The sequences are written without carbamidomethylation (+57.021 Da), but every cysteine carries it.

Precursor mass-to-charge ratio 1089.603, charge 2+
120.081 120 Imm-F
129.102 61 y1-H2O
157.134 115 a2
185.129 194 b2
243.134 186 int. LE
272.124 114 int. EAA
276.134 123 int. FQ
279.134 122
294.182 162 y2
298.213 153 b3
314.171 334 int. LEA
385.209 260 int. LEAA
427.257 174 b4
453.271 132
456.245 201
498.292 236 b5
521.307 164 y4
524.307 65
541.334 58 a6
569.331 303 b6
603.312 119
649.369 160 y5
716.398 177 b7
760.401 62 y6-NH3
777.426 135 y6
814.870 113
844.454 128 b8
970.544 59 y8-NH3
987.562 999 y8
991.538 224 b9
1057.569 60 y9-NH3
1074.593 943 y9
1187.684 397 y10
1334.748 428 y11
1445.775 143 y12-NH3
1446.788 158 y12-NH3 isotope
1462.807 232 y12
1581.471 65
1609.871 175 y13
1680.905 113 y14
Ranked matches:
1. AILEAAFQFLSPLQQNLFK [0.99]
Mods: none
Intensity explained: 90%
Cleavages seen: 14 of 18
Order taken from the database: A1-I2, P12-L13, N16-L17, F18-K19

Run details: The sample analysed here came from Homo sapiens. Fragmentation method: HCD.